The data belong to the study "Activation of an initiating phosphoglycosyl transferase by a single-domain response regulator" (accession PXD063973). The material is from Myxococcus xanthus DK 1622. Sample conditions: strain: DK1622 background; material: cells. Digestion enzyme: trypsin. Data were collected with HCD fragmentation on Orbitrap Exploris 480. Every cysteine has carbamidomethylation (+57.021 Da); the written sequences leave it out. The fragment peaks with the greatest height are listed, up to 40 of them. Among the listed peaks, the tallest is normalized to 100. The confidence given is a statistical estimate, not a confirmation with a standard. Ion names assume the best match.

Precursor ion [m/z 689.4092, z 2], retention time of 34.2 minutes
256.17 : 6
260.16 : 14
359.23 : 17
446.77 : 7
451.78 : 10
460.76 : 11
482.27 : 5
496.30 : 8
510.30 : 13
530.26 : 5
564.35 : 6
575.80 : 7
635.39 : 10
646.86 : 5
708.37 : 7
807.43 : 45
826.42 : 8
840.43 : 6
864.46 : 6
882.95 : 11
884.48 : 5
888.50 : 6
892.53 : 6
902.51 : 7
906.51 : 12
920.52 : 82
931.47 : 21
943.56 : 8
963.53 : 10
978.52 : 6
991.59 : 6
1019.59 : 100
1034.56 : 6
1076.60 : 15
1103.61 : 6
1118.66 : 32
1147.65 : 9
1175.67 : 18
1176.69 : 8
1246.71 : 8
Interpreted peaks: 260.16: y3+ +GAL, 359.23: y4+ +V, 564.35: b5+, 635.39: b6+ +A, 807.43: b8+ +GD, 920.52: b9+ +I, 460.76: b9++, 1019.59: b10+ +V, 510.30: b10++, 1118.66: b11+ +V, 1175.67: b12+ +G, 1246.71: b13+ +A, 1147.65: y12-H2O+, 902.51: b9-H2O+, 892.53: a9+, 991.59: a10+, 256.17: VVG internal
Call: LVTLHAGDIVVGAL
Match confidence: high, 99%
Modifications: none
Formula: C63H108N16O18
Calculated mass: 1376.8028 Da
Backbone bonds with an ion: 8 of 13
From protein: DUF1611 domain-containing protein (MXAN_5109, Q1D260)
Location: 56-69
Species: Myxococcus xanthus
Observed mass: 1376.804 Da
Cleavage: one end was not made by the enzyme